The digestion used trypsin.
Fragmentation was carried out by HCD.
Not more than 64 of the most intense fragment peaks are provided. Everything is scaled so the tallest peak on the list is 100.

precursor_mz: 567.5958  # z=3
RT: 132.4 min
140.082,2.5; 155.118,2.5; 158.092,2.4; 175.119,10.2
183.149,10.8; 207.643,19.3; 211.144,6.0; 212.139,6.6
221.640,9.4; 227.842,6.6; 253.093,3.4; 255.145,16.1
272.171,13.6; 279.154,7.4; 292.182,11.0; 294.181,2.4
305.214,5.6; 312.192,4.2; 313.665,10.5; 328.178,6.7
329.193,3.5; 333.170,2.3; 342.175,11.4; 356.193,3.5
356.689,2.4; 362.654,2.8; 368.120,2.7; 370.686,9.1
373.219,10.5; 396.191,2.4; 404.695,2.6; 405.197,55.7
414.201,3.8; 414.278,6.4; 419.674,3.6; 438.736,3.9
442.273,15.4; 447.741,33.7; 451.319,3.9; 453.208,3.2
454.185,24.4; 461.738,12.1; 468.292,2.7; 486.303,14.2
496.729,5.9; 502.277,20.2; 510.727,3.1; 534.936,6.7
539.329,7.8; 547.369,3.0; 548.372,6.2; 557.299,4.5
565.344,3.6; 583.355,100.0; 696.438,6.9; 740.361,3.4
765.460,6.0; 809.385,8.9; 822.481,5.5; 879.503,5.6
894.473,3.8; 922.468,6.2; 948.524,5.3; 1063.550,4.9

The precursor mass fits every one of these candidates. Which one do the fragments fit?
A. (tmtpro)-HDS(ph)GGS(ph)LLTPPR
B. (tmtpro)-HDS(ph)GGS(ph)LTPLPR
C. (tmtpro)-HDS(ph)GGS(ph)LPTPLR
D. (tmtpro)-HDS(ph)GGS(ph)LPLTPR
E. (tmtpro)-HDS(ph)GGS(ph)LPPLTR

D = (tmtpro)-HDS(ph)GGS(ph)LPLTPR.

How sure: very high
Annotated peaks: 158.092 (y_1-17) | 175.119 (y_1) | 183.149 (internal-LP-28) | 211.144 (internal-LP) | 221.640 (b_1^2) | 255.145 (y_2-17) | 272.171 (y_2) | 279.154 (b_2^2) | 292.182 (y_5^2) | 294.181 (internal-PLT-18) | 305.214 (tag ion) | 312.192 (internal-PLT) | 313.665 (b_3-98^2) | 342.175 (b_4-98^2) | 356.193 (y_3-17) | 362.654 (b_3^2) | 370.686 (b_5-98^2) | 373.219 (y_3) | 414.278 (a_1) | 419.674 (b_5^2) | 442.273 (b_1) | 454.185 (b_6-98^2) | 468.292 (y_4-18) | 486.303 (y_4) | 510.727 (b_7-98^2) | 534.936 (parent-98^3) | 557.299 (b_2) | 565.344 (y_5-18) | 583.355 (y_5) | 696.438 (y_6) | 740.361 (b_5-98) | 765.460 (y_7-98) | 822.481 (y_8-98) | 879.503 (y_9-98)